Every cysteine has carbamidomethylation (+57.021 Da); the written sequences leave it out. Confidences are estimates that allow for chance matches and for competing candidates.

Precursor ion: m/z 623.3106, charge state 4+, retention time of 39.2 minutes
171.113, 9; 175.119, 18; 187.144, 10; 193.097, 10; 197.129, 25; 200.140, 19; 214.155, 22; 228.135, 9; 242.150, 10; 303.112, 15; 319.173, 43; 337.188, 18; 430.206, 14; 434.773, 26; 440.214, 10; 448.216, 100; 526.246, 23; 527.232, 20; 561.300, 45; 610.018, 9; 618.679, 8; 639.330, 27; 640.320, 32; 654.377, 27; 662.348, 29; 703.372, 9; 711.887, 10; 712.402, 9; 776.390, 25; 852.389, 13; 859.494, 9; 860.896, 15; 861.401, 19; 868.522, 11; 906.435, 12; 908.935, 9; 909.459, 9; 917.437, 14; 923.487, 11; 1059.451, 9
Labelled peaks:
y1: 175.12
y3: 319.17
y4: 448.22
y5: 561.30
y6: 662.35
y7: 776.39
y16(2+): 860.90
y17(2+): 917.44
b2: 242.15
y4-18: 430.21
y8-17: 906.44
y16-17(2+): 852.39
y17-17(2+): 908.94
b5-18: 526.25
b5-17: 527.23
b6-18: 639.33
a2: 214.16
internal LG: 171.11
internal AK: 200.14
internal NI: 228.14
internal GMN: 303.11
y16(2+)+i: 861.40
Best match: QLGMNIISAKDHGDSFNTLESGR
P(correct): 0.90
Matched intensity: 67%
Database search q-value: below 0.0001
Measured neutral mass: 2489.213 Da
Order not shown by the fragments: Q1-L2, G3-I6, S8-F16, S21-G22

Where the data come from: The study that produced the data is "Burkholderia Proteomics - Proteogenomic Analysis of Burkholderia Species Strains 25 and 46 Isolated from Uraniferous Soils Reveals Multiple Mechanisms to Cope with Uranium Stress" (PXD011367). In terms of species, the sample is from Burkholderia sp. H5.7(2011). Sample conditions: strain: SRS-46; genome: SAMN08567954; material: cells; treatment: uranyl nitrate; dose: 1000 µM uranium; time: 1 day; medium: 4 M medium with 0.04% yeast extract. Protease for the digest: trypsin. Source instrument: Q Exactive.